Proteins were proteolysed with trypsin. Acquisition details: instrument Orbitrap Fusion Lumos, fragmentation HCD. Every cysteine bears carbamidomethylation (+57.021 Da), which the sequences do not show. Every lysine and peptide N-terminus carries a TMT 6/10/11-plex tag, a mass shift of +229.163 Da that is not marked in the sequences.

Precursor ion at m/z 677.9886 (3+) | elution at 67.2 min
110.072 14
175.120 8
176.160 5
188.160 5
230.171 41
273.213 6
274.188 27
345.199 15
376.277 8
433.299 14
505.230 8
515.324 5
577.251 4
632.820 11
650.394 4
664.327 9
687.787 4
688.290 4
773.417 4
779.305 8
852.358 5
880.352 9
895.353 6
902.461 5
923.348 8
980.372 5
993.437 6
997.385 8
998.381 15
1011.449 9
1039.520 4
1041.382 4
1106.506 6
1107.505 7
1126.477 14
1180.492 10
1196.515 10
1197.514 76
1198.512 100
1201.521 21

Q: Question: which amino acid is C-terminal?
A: Arginine, i.e. R.

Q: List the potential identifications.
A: {"CDCNTIHEDVVADVR": "95%"}

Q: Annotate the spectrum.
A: {"175.120": "y1", "274.188": "y2", "773.417": "y7", "902.461": "y8", "1039.520": "y9", "505.230": "b2", "779.305": "b4", "880.352": "b5", "993.437": "b6", "687.787": "b9++", "852.358": "a5", "110.072": "H immonium", "230.171": "whole tag", "688.290": "b9++ M+1"}

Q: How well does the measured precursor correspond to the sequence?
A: Theoretical m/z 677.9857; mass error +4.3 ppm.

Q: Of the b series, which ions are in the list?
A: b2, b4, b5, b6 and b9.